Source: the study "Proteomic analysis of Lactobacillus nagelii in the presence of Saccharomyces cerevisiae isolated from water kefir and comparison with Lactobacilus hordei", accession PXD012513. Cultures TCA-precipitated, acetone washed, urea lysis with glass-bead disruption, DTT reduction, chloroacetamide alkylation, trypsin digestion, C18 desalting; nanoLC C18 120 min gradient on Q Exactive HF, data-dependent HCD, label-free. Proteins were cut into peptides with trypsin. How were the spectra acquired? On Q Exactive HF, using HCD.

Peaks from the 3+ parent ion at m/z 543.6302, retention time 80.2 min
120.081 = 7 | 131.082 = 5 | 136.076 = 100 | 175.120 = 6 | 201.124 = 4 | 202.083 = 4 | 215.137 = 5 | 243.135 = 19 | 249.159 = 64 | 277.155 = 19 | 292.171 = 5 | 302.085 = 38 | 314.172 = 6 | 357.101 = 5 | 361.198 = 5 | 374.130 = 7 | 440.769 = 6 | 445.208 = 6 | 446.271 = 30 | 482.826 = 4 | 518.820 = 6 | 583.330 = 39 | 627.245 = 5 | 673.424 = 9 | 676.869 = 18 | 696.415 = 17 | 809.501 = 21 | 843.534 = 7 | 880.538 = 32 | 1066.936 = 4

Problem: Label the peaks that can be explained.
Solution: 136.076 imm. Y, 175.120 y1, 201.124 LS internal, 202.083 SN internal, 215.137 IT internal, 249.159 a2, 277.155 b2, 292.171 y5++, 374.130 SNDG internal, 440.769 y8++, 446.271 y4, 518.820 y10++, 583.330 y5, 676.869 y13++, 696.415 y6, 809.501 y7, 880.538 y8

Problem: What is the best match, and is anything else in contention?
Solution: YLSNDGVALIHGITR
Confidence: 99%

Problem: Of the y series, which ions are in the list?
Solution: y1, y4, y5, y6, y7, y8, y10 and y13.

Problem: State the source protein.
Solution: Cyclopropane-fatty-acyl-phospholipid synthase (BSQ50_09575, A0A3S6QYB6, Liquorilactobacillus nagelii), residues 258 to 272; it is shared, with other genes numbering 1.

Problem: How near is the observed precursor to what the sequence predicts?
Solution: The calculated value is m/z 543.6300, and the resulting error is +0.3 ppm.

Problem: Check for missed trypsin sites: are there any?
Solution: Missed cleavages: none.